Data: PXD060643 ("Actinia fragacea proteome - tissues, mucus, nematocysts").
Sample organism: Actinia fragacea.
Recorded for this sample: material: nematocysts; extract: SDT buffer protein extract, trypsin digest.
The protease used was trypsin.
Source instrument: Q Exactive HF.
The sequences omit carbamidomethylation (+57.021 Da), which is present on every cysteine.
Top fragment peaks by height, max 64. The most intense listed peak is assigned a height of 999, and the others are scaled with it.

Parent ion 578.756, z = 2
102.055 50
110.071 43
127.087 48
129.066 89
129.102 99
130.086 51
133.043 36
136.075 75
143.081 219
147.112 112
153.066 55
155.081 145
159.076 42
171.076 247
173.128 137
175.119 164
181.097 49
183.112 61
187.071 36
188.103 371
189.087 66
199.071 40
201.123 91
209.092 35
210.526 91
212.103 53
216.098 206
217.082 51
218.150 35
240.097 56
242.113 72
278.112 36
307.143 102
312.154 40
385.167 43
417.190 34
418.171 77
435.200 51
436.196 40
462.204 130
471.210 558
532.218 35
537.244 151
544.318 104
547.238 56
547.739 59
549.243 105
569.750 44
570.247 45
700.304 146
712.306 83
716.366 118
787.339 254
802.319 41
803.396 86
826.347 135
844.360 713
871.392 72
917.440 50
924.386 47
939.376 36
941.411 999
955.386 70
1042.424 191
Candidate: NTPGSYTCTR, probability 99%
Modified residues: only the fixed ones
Molecular formula: C46H73N15O18S
Matched intensity: 58%
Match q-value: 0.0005
Protein match: Fibulin-1-like (LOC116290614, A0A6P8HD15)
Location: 423-432
Measured neutral mass: 1155.497 Da
Stretches of unproven order: N1-T2, C8-T9
What each peak is: [(127.087, "int(PG-28)"), (133.043, "Imm-C(cam)"), (136.075, "Imm-Y"), (155.081, "int(PG)"), (175.119, "y1"), (188.103, "a2"), (199.071, "b2-17"), (216.098, "b2"), (242.113, "int(PGS)"), (385.167, "y6-18^2"), (436.196, "y3"), (462.204, "y8-18^2"), (471.210, "y8^2"), (537.244, "y4"), (569.750, "precursor-18^2"), (570.247, "precursor-17^2"), (700.304, "y5"), (787.339, "y6"), (826.347, "y7-18"), (844.360, "y7"), (924.386, "y8-17"), (941.411, "y8")]